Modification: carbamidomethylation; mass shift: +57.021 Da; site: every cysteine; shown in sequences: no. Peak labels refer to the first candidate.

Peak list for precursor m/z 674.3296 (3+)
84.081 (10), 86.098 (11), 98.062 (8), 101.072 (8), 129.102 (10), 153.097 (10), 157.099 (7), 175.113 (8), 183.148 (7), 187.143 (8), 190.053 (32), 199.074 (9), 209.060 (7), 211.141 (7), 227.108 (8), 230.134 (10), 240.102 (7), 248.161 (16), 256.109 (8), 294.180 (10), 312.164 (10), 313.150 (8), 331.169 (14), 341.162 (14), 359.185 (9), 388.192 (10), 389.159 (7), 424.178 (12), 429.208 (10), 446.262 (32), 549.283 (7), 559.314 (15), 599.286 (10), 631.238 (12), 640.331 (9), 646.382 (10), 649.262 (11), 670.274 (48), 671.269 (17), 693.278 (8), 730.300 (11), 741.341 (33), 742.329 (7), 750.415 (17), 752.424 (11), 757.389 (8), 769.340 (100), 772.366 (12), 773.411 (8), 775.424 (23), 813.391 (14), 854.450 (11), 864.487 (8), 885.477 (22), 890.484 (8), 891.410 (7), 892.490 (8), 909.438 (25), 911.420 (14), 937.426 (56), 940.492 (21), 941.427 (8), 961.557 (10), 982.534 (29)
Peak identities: 248.161 (y2) | 446.262 (y4) | 646.382 (y6) | 775.424 (y7) | 190.053 (b1) | 649.262 (b5) | 129.102 (y1-H2O) | 631.238 (b5-H2O) | 730.300 (b6-H2O) | 84.081 (imm(K-NH3)) | 86.098 (imm(L/I)) | 101.072 (imm(Q))
Potential peptides:
1) (ac)-M(ox)ETQTVQQELESLPTTK (prob. 90%)
Mods: acetylation on the N-terminus and oxidation on M1; Explained intensity: 20%; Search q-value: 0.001; Protein: Beta-crystallin A3 (CRYBA1, P11843); Species: Bos taurus; Observed mass: 2019.967 Da; Order not shown by the fragments: E2-T5, V6-L10, S12-L13, P14-T15, T16-K17

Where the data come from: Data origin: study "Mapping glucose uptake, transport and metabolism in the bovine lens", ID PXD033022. Source species: Bos taurus. Protease used: trypsin. Acquisition instrument: TripleTOF 5600.